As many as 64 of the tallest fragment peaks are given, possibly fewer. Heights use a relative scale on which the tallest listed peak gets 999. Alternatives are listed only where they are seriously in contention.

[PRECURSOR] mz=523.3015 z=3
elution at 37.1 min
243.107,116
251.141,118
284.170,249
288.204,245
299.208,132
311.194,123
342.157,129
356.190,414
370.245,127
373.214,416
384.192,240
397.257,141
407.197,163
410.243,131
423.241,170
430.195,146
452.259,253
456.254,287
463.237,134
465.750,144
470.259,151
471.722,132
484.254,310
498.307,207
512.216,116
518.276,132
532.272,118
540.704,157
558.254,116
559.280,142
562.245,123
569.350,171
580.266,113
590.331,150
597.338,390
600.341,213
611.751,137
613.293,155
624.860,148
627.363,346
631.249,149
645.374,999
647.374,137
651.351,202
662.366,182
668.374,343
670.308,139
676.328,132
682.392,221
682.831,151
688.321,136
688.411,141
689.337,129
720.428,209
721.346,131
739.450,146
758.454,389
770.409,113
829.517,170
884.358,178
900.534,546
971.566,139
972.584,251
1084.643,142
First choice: [Carbamidomethyl]-AINQIAAALFTIHK [90%]
Modifications: carbamidomethylation on the N-terminus
Monoisotopic mass: 1566.8882 Da
Matched intensity: 39%
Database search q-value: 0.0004
Organism: Mus musculus
Precursor neutral mass: 1566.883 Da
Assigned peaks: 284.170 is y2, 356.190 is b3, 397.257 is y3, 484.254 is b4, 498.307 is y4, 597.338 is b5, 627.363 is y5-H2O, 645.374 is y5, 651.351 is b6-NH3, 668.374 is b6, 720.428 is y13++, 758.454 is y6, 900.534 is y8, 971.566 is y9, 1084.643 is y10

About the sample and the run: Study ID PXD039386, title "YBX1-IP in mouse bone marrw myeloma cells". The sample was obtained from Mus musculus. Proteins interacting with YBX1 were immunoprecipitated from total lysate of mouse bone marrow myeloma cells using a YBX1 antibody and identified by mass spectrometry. Experimental condition: material: bone marrow myeloma cells; treatment: immunoprecipitation with anti-YBX1 antibody; extract: YBX1 immunoprecipitate, in-gel trypsin digest. Digestion: trypsin. Measured on Q Exactive HF (CID).